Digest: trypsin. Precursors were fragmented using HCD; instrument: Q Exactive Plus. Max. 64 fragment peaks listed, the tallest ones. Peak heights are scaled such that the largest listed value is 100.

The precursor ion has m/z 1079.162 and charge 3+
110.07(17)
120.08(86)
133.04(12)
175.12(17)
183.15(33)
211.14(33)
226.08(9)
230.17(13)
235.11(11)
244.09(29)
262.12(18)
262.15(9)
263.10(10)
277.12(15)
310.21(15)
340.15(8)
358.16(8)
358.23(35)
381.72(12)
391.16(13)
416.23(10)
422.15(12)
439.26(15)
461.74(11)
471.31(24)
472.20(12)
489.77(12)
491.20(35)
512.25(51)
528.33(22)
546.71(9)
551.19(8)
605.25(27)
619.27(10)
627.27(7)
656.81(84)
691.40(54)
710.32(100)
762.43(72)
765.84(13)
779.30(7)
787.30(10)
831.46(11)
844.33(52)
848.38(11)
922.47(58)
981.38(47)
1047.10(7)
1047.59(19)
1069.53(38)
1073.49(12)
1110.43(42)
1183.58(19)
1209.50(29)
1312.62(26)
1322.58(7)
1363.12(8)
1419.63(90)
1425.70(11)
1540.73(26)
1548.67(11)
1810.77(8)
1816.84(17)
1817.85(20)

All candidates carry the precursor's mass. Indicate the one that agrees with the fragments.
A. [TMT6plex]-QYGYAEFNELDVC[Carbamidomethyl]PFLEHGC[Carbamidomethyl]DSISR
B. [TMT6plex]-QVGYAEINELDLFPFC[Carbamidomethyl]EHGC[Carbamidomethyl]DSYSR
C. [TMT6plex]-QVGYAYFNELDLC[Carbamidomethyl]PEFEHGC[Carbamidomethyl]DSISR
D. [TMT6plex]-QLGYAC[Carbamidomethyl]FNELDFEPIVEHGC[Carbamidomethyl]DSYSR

D.

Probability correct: 0.99
What each peak is: {"175.12": "y1+", "262.15": "y2+", "512.25": "y4+", "627.27": "y5+", "787.30": "y6+", "844.33": "y7+", "981.38": "y8+", "491.20": "y8++", "1110.43": "y9+", "1209.50": "y10+", "605.25": "y10++", "1322.58": "y11+", "1419.63": "y12+", "710.32": "y12++", "1548.67": "y13+", "848.38": "y14++", "1810.77": "y15+", "358.23": "b1+", "471.31": "b2+", "528.33": "b3+", "691.40": "b4+", "762.43": "b5+", "922.47": "b6+", "1069.53": "b7+", "1183.58": "b8+", "1312.62": "b9+", "1425.70": "b10+", "1540.73": "b11+", "1816.84": "b13+", "546.71": "y9-H2O++", "765.84": "y13-H2O++", "1073.49": "precursor-NH3+++", "183.15": "PI-CO internal", "211.14": "PI internal", "226.08": "NE-H2O internal", "235.11": "YA internal", "244.09": "NE internal", "262.12": "FN internal", "263.10": "DF internal", "277.12": "FE internal", "310.21": "PIV internal", "340.15": "ELD-H2O internal", "358.16": "ELD internal", "391.16": "FNE internal", "422.15": "C[Carbamidomethyl]FN internal", "439.26": "EPIV internal", "472.20": "NELD internal", "551.19": "C[Carbamidomethyl]FNE internal", "110.07": "imm. H", "120.08": "imm. F", "133.04": "imm. C(cam)", "230.17": "intact tag", "1817.85": "b13+ isotope"}